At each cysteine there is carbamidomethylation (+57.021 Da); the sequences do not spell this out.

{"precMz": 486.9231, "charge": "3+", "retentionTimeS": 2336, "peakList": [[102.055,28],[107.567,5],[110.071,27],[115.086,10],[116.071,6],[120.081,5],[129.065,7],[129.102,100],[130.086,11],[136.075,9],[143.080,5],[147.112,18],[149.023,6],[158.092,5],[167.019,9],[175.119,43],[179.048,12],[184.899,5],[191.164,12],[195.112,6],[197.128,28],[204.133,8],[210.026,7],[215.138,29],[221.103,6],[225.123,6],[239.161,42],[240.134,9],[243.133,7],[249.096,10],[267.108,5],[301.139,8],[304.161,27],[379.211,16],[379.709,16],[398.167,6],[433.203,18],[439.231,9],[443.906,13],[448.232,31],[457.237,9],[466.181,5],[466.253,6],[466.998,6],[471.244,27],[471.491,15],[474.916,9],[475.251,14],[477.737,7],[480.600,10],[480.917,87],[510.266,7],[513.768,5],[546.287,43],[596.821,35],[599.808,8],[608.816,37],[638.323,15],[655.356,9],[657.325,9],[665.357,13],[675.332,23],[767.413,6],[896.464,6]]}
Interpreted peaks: a1 102.055, y1-NH3 158.092, y1 175.119, a2 215.138, b2-H2O 225.123, b2 243.133, y2 304.161, y3 433.203, y10^3+ 443.906, b7-H2O^2+ 448.232, b7^2+ 457.237, parent-H2O^3+ 480.917, b4-H2O 510.266, y4 546.287, y9-H2O^2+ 599.808, y9^2+ 608.816, b5-H2O 638.323, y5-H2O 657.325, y10^2+ 665.357, y5 675.332
Hits:
1. ELERQKEIEER | 0.99
Monoisotopic mass: 1457.7474 Da | Precursor error: +0.0 ppm | Intensity explained: 44% | Bond coverage: 7 of 10 | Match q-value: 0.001 | Observed mass: 1457.747 Da | Order not shown by the fragments: E3-K6

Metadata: Species in the dataset: Homo sapiens and Mus musculus. Peptides were generated by digestion with trypsin. Instrument of acquisition: Q Exactive.